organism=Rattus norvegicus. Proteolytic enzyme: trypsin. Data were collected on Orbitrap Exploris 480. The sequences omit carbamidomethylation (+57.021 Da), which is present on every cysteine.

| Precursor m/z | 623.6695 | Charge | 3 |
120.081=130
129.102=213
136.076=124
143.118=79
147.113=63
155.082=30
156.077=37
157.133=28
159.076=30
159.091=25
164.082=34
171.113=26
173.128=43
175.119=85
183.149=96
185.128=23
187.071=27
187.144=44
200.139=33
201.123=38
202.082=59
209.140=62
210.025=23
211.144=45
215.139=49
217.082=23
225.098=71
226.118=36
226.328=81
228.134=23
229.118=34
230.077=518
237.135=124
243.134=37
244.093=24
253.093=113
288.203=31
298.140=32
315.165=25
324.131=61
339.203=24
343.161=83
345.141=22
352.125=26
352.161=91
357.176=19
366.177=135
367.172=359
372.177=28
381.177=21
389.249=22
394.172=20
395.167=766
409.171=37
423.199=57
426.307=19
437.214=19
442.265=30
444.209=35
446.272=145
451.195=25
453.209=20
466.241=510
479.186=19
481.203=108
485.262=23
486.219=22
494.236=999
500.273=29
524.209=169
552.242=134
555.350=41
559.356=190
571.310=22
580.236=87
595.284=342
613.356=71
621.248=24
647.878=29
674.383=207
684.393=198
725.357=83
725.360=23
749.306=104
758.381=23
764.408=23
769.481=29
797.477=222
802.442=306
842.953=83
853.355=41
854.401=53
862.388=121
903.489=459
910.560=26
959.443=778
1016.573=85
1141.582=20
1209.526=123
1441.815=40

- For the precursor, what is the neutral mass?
  The m/z less the proton mass (1.00728), all multiplied by 3, is 1867.987 Da.

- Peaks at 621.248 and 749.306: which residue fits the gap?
  A difference of 128.058 is observed; it matches glutamine (Q), residue mass 128.059.

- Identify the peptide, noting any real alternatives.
  IAKELEIIPLQRDDES
Estimated probability: 99%

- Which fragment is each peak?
  621.248: y5, 749.306: y6, 862.388: y7, 959.443: y8, 185.128: b2, 442.265: b4, 555.350: b5, 684.393: b6, 797.477: b7, 910.560: b8, 217.082: y2-H2O, 157.133: a2, 769.481: a7
Likely also present: DNLTQDLGTLR [z=2] - 175.119: y1, 230.077: b2, 288.203: y2, 343.161: b3, 389.249: y3, 444.209: b4, 446.272: y4, 559.356: y5, 674.383: y6, 802.442: y7, 903.489: y8, 1016.573: y9